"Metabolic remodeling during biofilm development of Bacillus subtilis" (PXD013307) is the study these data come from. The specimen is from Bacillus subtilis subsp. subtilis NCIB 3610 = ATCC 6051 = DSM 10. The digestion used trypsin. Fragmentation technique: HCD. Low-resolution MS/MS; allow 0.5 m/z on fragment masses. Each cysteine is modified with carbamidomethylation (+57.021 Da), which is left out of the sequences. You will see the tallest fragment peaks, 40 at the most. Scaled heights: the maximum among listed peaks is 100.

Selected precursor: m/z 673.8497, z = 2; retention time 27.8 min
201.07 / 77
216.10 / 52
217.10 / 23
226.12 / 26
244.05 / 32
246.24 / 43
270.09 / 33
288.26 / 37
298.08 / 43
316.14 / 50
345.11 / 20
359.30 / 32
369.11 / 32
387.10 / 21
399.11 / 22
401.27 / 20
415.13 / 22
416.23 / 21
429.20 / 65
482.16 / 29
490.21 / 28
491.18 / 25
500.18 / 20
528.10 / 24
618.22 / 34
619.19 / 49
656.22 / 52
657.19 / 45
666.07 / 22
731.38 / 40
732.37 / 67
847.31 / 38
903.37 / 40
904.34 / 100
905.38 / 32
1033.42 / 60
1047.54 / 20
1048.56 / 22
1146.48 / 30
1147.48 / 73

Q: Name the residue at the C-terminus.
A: Arginine, written R.

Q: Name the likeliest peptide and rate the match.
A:
- VTNEGDIQTTLR - confident, 99%

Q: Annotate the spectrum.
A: b2+ = 201.07, b3-NH3+ = 298.08, y8+ = 903.37, y6+ = 731.38, y2+ = 288.26, y5+ = 618.22, y2-H2O+ = 270.09, y10+ = 1146.48, y4+ = 490.21

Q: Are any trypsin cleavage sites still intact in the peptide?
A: Zero missed sites.

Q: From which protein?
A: NAD-dependent malic enzyme 3 (malS, O34389), residues 6 to 17.

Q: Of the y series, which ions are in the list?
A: y2, y4, y5, y6, y8 and y10.

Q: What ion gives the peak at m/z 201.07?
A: The peak at m/z 201.07 is the ion b2+, which here means the first 2 residues (VT), charge 1+.